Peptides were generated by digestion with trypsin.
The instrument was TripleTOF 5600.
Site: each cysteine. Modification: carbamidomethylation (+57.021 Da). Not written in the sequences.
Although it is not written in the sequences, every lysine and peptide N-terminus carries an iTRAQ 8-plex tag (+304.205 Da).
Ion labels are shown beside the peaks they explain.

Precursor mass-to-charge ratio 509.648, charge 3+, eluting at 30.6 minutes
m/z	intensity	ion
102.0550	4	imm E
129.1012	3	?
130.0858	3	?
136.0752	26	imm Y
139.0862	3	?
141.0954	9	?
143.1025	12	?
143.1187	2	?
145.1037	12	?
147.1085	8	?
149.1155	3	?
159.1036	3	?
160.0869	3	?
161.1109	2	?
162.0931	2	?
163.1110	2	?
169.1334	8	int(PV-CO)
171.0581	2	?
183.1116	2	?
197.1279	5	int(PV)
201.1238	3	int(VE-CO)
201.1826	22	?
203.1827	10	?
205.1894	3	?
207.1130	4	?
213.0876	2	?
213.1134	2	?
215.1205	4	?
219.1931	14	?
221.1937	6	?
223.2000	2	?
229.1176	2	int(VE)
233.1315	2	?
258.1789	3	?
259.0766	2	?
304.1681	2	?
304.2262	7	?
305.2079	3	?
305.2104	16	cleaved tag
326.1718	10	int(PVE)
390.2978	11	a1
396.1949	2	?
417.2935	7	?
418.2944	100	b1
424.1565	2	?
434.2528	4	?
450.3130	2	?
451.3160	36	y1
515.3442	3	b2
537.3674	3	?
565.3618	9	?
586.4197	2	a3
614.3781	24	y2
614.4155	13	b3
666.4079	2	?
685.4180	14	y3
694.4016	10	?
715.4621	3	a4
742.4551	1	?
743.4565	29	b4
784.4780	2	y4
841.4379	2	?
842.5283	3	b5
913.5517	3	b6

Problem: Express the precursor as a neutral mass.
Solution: It is 1525.922 Da, since (m/z − 1.00728) × 3 gives that value.

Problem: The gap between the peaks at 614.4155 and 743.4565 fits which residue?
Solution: Peak-to-peak difference 129.0410; matches glutamate (E), residue mass 129.0426.

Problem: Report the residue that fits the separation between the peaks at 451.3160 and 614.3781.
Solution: The residue mass of tyrosine (Y) is 163.0633, which matches the gap of 163.0621.

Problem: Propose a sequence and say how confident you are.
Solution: LPVEVAYK (99%)

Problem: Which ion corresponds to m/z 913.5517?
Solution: The peak at m/z 913.5517 is the ion b6, which here means the first 6 residues (LPVEVA), charge 1+.

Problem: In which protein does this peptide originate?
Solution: Plectin (Plec, Q9QXS1), residues 4205 to 4212.